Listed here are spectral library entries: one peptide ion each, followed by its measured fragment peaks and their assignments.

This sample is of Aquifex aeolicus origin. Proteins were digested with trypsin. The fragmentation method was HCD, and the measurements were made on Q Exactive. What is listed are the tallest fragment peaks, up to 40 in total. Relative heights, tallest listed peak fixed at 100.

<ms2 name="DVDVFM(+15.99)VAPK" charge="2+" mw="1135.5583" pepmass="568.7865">
<mz>169.097 175.119 185.091 187.108 197.128 201.123 211.143 215.103 215.139 226.154 229.117 244.165 247.110 258.143 260.196 265.118 293.113 295.111 315.203 330.129 394.180 414.272 465.215 509.205 536.286 561.310 608.278 615.314 644.377 665.386 679.307 708.375 743.451 778.475 807.441 843.494 858.473 907.520 921.499 922.471</mz>
<intensity>6 5 3 100 2 3 2 25 4 3 3 22 2 2 3 2 3 4 10 23 6 4 4 8 5 6 5 3 9 11 2 24 5 4 7 3 20 2 3 30</intensity>
<assignment>"internal AP" "" "" "a2" "" "" "" "b2" "" "y2-H2O" "" "y2" "internal M(+15.99)V" "" "" "" "" "internal FM(+15.99)" "y3" "b3" "internal VFM(+15.99)" "y4" "internal FM(+15.99)VA" "internal DVFM(+15.99)" "" "y5" "" "" "y6-CH4SO" "" "" "y6" "" "" "y7" "" "y8-CH4SO" "" "" "y8"</assignment>
</ms2>
Confidence: 99%

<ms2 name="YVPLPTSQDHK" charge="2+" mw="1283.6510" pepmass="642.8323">
<mz>157.062 175.118 183.149 199.072 211.144 216.098 226.083 230.113 235.144 244.092 244.166 262.139 263.140 284.171 293.115 325.066 329.193 359.119 391.183 397.695 406.698 422.150 463.242 488.157 502.215 502.765 511.769 520.228 529.231 666.283 683.289 715.337 739.364 794.380 796.368 812.389 820.694 925.432 1022.526 1040.441</mz>
<intensity>3 4 48 5 25 15 5 4 37 9 5 5 13 8 3 3 7 3 6 5 32 3 5 4 4 3 21 7 7 5 22 6 5 12 6 100 3 4 39 17</intensity>
<assignment>"" "" "internal PL-CO" "" "internal PL" "internal SQ" "" "" "a2" "" "" "" "b2" "y2" "" "" "" "" "" "y7-H2O²⁺" "y7²⁺" "" "y8²⁺" "" "" "y9-H2O²⁺" "y9²⁺" "" "" "internal PTSQDH" "" "y6" "" "y7-H2O" "" "y7" "" "" "y9" ""</assignment>
</ms2>
Confidence: 99%